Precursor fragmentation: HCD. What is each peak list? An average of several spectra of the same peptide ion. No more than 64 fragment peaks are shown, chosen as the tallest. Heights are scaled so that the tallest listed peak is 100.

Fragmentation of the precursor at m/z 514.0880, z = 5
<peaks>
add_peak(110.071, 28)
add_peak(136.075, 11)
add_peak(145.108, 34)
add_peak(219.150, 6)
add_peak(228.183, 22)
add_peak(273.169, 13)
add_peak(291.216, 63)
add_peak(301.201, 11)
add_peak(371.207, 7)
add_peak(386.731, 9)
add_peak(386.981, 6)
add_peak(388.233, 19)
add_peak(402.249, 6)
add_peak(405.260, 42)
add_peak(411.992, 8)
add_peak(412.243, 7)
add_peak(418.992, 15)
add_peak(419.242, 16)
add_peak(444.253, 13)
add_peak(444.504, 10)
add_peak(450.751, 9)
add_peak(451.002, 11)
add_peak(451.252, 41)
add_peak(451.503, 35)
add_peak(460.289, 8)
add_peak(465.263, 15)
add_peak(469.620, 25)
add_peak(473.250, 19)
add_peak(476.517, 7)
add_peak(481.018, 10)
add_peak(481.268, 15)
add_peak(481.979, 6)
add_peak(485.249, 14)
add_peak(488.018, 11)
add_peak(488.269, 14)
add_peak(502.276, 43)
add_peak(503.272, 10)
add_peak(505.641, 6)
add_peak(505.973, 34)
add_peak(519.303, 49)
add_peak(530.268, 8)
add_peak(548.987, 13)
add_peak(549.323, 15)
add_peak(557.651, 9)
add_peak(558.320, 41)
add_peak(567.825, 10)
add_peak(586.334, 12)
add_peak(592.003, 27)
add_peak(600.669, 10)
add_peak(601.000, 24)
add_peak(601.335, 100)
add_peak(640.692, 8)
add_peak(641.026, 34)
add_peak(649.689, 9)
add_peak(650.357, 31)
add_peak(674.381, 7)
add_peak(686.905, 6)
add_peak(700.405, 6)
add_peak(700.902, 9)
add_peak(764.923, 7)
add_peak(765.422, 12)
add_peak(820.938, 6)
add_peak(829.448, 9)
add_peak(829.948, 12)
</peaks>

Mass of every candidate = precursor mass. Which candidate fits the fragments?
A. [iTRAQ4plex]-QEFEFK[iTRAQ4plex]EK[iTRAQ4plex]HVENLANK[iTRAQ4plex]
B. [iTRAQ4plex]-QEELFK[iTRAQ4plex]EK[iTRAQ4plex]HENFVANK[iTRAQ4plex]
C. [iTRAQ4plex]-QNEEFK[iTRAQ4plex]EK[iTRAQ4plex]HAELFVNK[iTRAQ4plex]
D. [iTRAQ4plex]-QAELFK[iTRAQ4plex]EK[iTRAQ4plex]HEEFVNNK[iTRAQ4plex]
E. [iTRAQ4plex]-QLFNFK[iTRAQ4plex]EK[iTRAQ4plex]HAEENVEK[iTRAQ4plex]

The answer is D. b and y ions matched to peaks: 4 for A, 4 for B, 4 for C, 11 for D and 4 for E.

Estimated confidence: almost certain, 99%
Peak annotations: y1 291.216, y2 405.260, y3 519.303, b1 273.169, b3 473.250, b4 586.334, b7^2 567.825, b8^3 469.620, b10^3 558.320, b11^3 601.335, b12^3 650.357, y2-17 388.233, y3-17 502.276, int(K[iTRAQ4plex]E) 402.249, int(FK[iTRAQ4plex]E) 549.323, H immonium 110.071, cleaved tag 145.108, y3-17 13C 503.272